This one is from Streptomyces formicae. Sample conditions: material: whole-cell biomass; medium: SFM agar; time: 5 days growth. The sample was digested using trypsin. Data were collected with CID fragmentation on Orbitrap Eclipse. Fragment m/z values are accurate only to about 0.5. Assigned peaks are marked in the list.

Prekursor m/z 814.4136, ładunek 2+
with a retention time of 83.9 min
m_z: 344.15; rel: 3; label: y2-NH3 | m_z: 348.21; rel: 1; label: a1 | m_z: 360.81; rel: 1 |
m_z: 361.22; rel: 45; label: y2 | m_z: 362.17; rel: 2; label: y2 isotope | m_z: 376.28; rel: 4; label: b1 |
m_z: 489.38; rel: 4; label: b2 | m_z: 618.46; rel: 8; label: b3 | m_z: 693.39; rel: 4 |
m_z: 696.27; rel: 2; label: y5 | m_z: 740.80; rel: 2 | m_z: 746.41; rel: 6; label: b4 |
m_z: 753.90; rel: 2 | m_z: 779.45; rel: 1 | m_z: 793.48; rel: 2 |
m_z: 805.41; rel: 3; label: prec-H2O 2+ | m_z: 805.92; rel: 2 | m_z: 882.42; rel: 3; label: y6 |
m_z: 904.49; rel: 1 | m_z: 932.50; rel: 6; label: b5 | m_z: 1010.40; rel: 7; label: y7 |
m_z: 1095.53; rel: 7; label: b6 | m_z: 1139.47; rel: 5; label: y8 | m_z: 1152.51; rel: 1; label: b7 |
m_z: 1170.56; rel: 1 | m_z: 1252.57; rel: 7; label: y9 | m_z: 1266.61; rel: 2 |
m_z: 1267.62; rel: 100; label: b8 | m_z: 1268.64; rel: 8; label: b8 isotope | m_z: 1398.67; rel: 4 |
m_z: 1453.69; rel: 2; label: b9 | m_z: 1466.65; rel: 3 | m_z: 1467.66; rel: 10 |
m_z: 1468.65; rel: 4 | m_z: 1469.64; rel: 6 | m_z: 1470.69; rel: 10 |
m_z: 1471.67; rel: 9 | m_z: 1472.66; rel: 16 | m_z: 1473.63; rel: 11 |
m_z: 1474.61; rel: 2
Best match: [+304.2071]-ALEQWYGDWR, 99%
Mods: a TMTpro tag on the N-terminus
Chemical formula: C70[13C]7H107N17[15N]2O20
Calculated monoisotopic mass: 1626.8115 Da
Explained intensity: 70%
From protein: biotin--[biotin carboxyl-carrier protein] ligase (KY5_5063, A0A291QEE3)
Location: 207-216
Species: Streptomyces formicae
Precursor neutral mass: 1626.813 Da
Stretches of unproven order: none